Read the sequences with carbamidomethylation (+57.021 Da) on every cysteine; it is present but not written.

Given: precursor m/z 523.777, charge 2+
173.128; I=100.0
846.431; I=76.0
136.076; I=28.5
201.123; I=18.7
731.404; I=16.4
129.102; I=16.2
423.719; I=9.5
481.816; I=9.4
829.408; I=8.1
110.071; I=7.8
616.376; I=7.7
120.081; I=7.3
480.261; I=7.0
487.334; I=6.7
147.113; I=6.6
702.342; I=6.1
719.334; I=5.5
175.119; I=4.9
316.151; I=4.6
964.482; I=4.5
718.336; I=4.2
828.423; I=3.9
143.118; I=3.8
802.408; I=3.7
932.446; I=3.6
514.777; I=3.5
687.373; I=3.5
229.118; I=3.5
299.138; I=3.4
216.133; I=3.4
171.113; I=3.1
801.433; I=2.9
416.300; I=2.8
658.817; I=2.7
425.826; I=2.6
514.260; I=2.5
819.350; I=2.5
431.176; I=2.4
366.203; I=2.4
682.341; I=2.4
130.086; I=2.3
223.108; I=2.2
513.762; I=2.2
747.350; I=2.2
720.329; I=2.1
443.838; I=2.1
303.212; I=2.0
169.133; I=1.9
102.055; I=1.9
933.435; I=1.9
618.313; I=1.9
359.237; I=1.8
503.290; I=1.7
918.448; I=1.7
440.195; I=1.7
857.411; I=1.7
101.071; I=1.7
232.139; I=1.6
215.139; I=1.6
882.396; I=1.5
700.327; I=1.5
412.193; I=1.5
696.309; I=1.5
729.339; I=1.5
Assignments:
173.13 → a2
846.43 → y7
201.12 → b2
731.40 → y6
129.10 → y1-H2O
423.72 → y7^2
829.41 → y7-NH3
616.38 → y5
480.26 → y8^2
487.33 → y4
147.11 → y1
316.15 → b3
828.42 → y7-H2O
514.78 → prec-H2O^2
229.12 → internal ID
416.30 → y3
431.18 → b4
366.20 → y6^2
130.09 → y1-NH3
303.21 → y2
102.06 → imm(E)
Peptide call: SIDDEALRK
How sure: 0.99
Elemental formula: C43H75N13O17
Explained intensity: 66%
Bond coverage: 8 of 8
Protein: Myotubularin-related protein 9 (MTMR9, Q96QG7)
Position in protein: 167-175
Neutral mass: 1045.539 Da
Order not fixed by the main ion series: none

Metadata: Source species: Homo sapiens. Digestion enzyme: trypsin. The method of fragmentation was HCD.